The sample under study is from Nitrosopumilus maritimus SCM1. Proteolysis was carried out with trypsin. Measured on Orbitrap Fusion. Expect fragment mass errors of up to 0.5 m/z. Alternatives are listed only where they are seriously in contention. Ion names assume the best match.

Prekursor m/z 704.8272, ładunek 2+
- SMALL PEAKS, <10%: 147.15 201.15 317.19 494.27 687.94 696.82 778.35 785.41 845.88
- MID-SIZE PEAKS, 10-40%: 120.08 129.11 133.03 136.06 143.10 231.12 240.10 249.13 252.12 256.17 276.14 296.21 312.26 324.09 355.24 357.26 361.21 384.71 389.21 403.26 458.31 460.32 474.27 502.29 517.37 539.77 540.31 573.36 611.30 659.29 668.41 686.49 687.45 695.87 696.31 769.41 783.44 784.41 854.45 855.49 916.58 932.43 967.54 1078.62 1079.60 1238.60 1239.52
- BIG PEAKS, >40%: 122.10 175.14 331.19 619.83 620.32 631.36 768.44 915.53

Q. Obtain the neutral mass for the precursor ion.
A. Take the m/z, subtract 1.00728, multiply what remains by 2, and you get 1407.640 Da.

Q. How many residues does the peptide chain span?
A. Residue count: 11.

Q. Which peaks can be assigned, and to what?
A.
y1 +R 175.14
y3 +ID 403.26
y4 +N 517.37
y5 +N 631.36
y6 +H 768.44
y6²⁺ 384.71
y7 +F 915.53
y7²⁺ 458.31
y8 +Y 1078.62
y8²⁺ 539.77
y9 +C(cam) 1238.60
y9²⁺ 619.83
b3 +GIC(cam) 331.19
b4 +Y 494.27
b6 +FH 778.35
a2 143.10
p-H2O²⁺ 695.87
F immonium 120.08
Y immonium 136.06
y6 isotope 769.41
y7 isotope 916.58
y8 isotope 1079.60
y9 isotope 1239.52

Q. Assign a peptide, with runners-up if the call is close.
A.
* GIC(cam)YFHNNIDR - 0.99